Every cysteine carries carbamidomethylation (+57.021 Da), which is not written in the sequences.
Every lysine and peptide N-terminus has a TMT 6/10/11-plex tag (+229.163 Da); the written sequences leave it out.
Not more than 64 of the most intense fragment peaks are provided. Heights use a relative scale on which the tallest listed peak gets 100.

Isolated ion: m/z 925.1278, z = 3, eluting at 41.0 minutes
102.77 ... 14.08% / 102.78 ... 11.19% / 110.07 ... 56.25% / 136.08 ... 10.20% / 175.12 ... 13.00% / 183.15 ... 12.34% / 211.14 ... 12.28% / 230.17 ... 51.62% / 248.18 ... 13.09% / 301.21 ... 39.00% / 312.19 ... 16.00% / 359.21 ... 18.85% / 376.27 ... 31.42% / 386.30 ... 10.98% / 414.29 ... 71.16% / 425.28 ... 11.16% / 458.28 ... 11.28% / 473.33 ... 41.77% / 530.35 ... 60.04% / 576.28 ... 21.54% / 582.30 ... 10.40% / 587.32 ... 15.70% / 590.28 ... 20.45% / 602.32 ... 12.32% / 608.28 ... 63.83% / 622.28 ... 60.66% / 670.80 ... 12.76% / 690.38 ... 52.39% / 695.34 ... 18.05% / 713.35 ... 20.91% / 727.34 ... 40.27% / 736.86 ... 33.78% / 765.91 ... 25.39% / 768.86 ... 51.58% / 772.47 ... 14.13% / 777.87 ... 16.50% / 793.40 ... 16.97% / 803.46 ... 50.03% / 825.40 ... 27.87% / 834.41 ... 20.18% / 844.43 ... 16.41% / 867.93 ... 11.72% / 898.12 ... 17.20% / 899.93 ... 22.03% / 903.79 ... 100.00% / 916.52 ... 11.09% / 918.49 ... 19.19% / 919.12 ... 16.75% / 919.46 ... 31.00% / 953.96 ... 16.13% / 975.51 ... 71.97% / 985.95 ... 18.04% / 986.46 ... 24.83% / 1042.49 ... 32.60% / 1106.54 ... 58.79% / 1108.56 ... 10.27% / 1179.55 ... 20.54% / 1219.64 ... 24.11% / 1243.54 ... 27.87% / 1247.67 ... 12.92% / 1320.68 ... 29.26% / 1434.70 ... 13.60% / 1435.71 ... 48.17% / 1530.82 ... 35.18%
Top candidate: EVEQEM[Oxidation]DHPLTIMGDLCGPK
Posterior probability: 99%
Modified residues: oxidation on M6
Formula: C112[13C]8H195N27[15N]2O39S3
Bonds covered: 16 of 19
Protein: Pyruvate kinase (pyk, A0A6P1ZEY1)
Protein positions: 51-70
Order taken from the database: Q4-E5, M6-H8
Peaks accounted for:
102.77 ... 14.08% unassigned / 102.78 ... 11.19% unassigned / 110.07 ... 56.25% immonium H / 136.08 ... 10.20% unassigned / 175.12 ... 13.00% unassigned / 183.15 ... 12.34% internal PL-CO / 211.14 ... 12.28% internal PL / 230.17 ... 51.62% cleaved tag / 248.18 ... 13.09% unassigned / 301.21 ... 39.00% unassigned / 312.19 ... 16.00% internal PLT / 359.21 ... 18.85% b1+ / 376.27 ... 31.42% y1+ / 386.30 ... 10.98% unassigned / 414.29 ... 71.16% unassigned / 425.28 ... 11.16% internal PLTI / 458.28 ... 11.28% b2+ / 473.33 ... 41.77% y2+ / 530.35 ... 60.04% y3+ / 576.28 ... 21.54% unassigned / 582.30 ... 10.40% unassigned / 587.32 ... 15.70% b3+ / 590.28 ... 20.45% unassigned / 602.32 ... 12.32% unassigned / 608.28 ... 63.83% unassigned / 622.28 ... 60.66% b8++ / 670.80 ... 12.76% b9++ / 690.38 ... 52.39% y4+ / 695.34 ... 18.05% unassigned / 713.35 ... 20.91% unassigned / 727.34 ... 40.27% b10++ / 736.86 ... 33.78% unassigned / 765.91 ... 25.39% y12++ / 768.86 ... 51.58% b11-H2O++ / 772.47 ... 14.13% unassigned / 777.87 ... 16.50% b11++ / 793.40 ... 16.97% unassigned / 803.46 ... 50.03% y5+ / 825.40 ... 27.87% b12-H2O++ / 834.41 ... 20.18% b12++ / 844.43 ... 16.41% b5+ / 867.93 ... 11.72% unassigned / 898.12 ... 17.20% unassigned / 899.93 ... 22.03% b13++ / 903.79 ... 100.00% precursor-CH4SO+++ / 916.52 ... 11.09% unassigned / 918.49 ... 19.19% y6+ / 919.12 ... 16.75% precursor-H2O+++ / 919.46 ... 31.00% precursor-NH3+++ / 953.96 ... 16.13% unassigned / 975.51 ... 71.97% y7+ / 985.95 ... 18.04% b15++ / 986.46 ... 24.83% b15++ iso1 / 1042.49 ... 32.60% b16++ / 1106.54 ... 58.79% unassigned / 1108.56 ... 10.27% unassigned / 1179.55 ... 20.54% b8-CH4SO+ / 1219.64 ... 24.11% y9+ / 1243.54 ... 27.87% b8+ / 1247.67 ... 12.92% unassigned / 1320.68 ... 29.26% y10+ / 1434.70 ... 13.60% unassigned / 1435.71 ... 48.17% unassigned / 1530.82 ... 35.18% y12+

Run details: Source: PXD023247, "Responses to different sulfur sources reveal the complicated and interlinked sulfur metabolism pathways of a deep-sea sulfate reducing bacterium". The sample was sourced from Oceanidesulfovibrio marinus. Sample details: run type: fraction series; strain: CS1; material: cells. Proteolysis was carried out with trypsin. Instrument and fragmentation method: Q Exactive Plus, HCD.